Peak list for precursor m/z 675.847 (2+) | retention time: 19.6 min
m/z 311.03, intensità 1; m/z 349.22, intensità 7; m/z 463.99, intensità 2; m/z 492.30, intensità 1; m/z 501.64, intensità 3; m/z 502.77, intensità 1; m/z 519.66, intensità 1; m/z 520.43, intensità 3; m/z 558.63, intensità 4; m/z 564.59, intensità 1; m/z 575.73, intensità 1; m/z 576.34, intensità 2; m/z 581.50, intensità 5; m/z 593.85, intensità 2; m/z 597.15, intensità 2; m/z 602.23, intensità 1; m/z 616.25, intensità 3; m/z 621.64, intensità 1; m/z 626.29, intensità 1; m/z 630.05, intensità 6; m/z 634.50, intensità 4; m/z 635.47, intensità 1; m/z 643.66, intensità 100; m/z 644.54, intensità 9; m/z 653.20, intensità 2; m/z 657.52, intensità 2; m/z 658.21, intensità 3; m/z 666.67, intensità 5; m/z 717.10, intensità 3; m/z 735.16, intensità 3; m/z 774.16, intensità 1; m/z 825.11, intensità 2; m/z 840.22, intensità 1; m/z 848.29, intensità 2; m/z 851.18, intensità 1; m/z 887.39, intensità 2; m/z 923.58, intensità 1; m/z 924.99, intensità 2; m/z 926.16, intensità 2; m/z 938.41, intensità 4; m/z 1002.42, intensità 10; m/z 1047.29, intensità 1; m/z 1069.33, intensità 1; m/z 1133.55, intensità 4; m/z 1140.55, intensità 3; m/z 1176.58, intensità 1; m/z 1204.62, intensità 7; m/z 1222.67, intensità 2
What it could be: {"M(+15.99)RAQITGLDMAK": "very high"}
Molecular formula: C55H99N17O18S2; Bond coverage: 5 of 11; Neutral mass: 1349.679 Da; Stretches of unproven order: M1-I5, T6-L8
Identified fragments:
349.22 y3
735.16 y7
887.39 b8
1002.42 b9
1133.55 b10
1204.62 b11

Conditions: Digest: trypsin. Instrument: Orbitrap Fusion Lumos (fragmentation by CID). Fragment tolerance: 0.5 m/z.